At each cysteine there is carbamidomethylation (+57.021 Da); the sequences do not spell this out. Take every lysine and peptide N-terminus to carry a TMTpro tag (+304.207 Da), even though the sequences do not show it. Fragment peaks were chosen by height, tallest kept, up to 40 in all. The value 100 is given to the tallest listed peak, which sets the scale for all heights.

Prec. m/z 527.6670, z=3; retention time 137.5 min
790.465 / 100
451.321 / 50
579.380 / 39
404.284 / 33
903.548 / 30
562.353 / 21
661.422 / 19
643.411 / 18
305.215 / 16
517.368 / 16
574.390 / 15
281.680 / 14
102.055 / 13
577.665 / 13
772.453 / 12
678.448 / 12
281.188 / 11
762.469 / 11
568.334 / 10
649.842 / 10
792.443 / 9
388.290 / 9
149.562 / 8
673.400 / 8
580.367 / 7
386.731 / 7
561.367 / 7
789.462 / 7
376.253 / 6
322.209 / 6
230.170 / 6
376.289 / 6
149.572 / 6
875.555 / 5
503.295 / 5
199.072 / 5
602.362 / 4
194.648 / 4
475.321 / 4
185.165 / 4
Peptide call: VIGSELVQK [0.99]
Chemical formula: C59[13C]14H127N13[15N]4O20; Error: -0.2 ppm; Matched intensity: 75%; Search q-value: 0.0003; Protein match: 26S proteasome regulatory subunit 7 (Psmc2, P46471); Position in protein: 240-248; Species: Mus musculus; Observed mass: 1579.979 Da
Explained peaks: 102.055 is imm E, 281.680 is y2-NH3 2+, 305.215 is whole tag, 376.289 is a1, 404.284 is b1, 451.321 is y1, 517.368 is b2, 561.367 is y2-H2O, 562.353 is y2-NH3, 574.390 is b3, 579.380 is y2, 643.411 is b4-H2O, 661.422 is b4, 678.448 is y3, 762.469 is a5, 772.453 is b5-H2O, 790.465 is b5, 875.555 is a6, 903.548 is b6
Probable second peptide in the scan: AVTSEIAVLQSR (3+), giving 475.321 is b2, 503.295 is y4, 602.362 is y5, 673.400 is y6, 792.443 is b5

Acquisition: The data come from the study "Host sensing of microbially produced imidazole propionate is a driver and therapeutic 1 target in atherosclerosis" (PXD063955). The sample derives from Mus musculus. The proteins had been digested by trypsin. Note that the data were acquired on Orbitrap Fusion with HCD fragmentation.